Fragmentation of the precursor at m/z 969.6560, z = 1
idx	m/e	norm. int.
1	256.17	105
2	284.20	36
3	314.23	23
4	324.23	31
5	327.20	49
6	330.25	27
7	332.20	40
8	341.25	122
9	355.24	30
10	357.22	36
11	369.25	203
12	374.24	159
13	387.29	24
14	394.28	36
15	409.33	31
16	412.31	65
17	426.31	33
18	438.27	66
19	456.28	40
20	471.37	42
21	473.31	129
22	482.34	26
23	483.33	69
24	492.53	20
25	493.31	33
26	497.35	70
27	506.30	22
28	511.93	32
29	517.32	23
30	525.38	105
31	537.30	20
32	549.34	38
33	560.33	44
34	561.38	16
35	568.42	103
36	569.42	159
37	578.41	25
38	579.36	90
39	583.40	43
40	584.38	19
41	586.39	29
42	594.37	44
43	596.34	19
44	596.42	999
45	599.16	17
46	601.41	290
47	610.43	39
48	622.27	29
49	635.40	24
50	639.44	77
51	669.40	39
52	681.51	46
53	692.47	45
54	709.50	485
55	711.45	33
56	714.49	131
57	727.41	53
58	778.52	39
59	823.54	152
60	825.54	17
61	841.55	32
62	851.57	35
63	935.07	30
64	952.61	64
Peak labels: {"y_3 +LNK": 374.24, "y_4 +V": 473.31, "y_5 +K": 601.41, "y_6 +I": 714.49, "b_3 +ALA": 256.17, "b_4 +I": 369.25, "b_5 +K": 497.35, "b_6 +V": 596.42, "b_7 +L": 709.50, "b_8 +N": 823.54, "y_4-NH3": 456.28, "y_5-NH3": 584.38, "b_6-H2O": 578.41, "b_7-NH3": 692.47, "a_4": 341.25, "a_6": 568.42, "a_7": 681.51, "precursor-NH3": 952.61, "VLN internal": 327.20, "LAIK internal": 426.31}
Leading candidate: ALAIKVLNK
Confidence: 99%
PTMs: none
Precursor error: +10.8 ppm
Share of listed intensity explained: 65%
Cleavages seen: 6 of 8
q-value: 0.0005
Protein: Proteasome subunit alpha type-4 (PSMA4, P25789)
Position in protein: 191-199

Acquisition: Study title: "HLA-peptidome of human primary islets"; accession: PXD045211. The sample material stems from Homo sapiens. The sample: material: pancreatic islets; clinical group: non-diabetic donor; treatment: none (untreated); extract: HLA class I-bound peptides (W6/32 immunoprecipitation). Undigested sample; no protease applied. These spectra were measured on timsTOF SCP.